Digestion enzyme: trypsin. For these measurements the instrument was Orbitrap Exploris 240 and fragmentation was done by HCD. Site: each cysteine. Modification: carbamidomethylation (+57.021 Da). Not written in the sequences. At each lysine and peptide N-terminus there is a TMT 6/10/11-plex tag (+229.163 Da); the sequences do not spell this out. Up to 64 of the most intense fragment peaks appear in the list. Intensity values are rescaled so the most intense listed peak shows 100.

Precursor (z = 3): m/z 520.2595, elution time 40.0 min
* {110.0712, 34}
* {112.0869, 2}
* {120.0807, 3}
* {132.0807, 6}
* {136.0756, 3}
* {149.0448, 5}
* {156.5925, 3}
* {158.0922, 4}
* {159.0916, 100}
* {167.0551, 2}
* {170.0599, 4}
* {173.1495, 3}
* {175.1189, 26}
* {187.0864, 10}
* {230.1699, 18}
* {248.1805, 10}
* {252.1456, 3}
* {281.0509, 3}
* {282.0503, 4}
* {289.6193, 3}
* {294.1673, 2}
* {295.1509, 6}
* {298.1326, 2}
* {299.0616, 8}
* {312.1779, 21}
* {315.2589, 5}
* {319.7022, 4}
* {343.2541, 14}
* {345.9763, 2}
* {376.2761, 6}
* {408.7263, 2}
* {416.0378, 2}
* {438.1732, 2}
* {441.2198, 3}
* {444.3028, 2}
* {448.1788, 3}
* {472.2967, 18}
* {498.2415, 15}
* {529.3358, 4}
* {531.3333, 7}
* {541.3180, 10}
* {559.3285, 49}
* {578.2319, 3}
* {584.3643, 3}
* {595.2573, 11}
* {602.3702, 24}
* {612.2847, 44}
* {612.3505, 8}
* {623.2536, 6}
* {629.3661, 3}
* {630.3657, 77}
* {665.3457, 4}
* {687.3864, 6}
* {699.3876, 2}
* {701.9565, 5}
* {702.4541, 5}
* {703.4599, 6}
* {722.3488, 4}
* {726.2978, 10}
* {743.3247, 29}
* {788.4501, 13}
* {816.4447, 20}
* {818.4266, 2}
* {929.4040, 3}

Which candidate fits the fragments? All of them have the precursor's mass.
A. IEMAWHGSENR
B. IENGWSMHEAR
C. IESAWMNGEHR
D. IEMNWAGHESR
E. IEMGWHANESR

Answer: C (IESAWMNGEHR). Count the b and y ions that match: 3 for A, 3 for B, 13 for C, 3 for D and 3 for E.

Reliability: almost certain
Identified fragments:
175.1189: y1
312.1779: y2
156.5925: y2++
441.2198: y3
498.2415: y4
612.2847: y5
743.3247: y6
929.4040: y7
343.2541: b1
472.2967: b2
559.3285: b3
630.3657: b4
816.4447: b5
158.0922: y1-NH3
294.1673: y2-H2O
295.1509: y2-NH3
595.2573: y5-NH3
298.1326: y5-NH3++
726.2978: y6-NH3
541.3180: b3-H2O
612.3505: b4-H2O
315.2589: a1
444.3028: a2
531.3333: a3
602.3702: a4
788.4501: a5
438.1732: internal NGEH
110.0712: imm H
112.0869: imm R-NH3
159.0916: imm W
230.1699: whole tag